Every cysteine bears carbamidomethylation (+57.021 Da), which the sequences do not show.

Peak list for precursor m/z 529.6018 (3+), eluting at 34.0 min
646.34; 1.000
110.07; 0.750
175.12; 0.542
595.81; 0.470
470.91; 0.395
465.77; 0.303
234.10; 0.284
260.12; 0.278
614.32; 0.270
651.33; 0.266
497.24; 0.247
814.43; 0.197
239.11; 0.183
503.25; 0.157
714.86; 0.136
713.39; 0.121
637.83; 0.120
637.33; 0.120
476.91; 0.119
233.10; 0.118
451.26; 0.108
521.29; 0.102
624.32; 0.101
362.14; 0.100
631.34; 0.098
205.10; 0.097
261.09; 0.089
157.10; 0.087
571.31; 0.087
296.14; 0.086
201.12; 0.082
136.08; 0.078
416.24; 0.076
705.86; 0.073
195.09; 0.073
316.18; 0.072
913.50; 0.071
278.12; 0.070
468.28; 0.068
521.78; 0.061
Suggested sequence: GTHTMEVTVYHRR (very high, 99%)
Chemical formula: C67H107N23O20S | Calculated monoisotopic mass: 1585.7783 Da | Explained intensity: 75% | Bonds covered: 8 of 12 | Stretches of unproven order: G1-T2, M5-E6, T8-V9, H11-R12
Fragment annotation: immonium H = 110.07, immonium Y = 136.08, y1 = 175.12, int VT = 201.12, int TM-CO = 205.10, int TM = 233.10, int TH = 239.11, int ME = 261.09, b3-H2O = 278.12, b3 = 296.14, y4++ = 316.18, int TME = 362.14, y6++ = 416.24, y3-NH3 = 451.26, y7++ = 465.77, y3 = 468.28, y11+++ = 476.91, y8-H2O++ = 521.29, y8-NH3++ = 521.78, y9++ = 595.81, y4-NH3 = 614.32, y4 = 631.34, y10-H2O++ = 637.33, y10-NH3++ = 637.83, y10++ = 646.34, y11-H2O++ = 705.86, y5-NH3 = 713.39, y11++ = 714.86, y6-NH3 = 814.43, y7-NH3 = 913.50

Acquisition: Species of origin: Homo sapiens. Peptide fragmentation: HCD.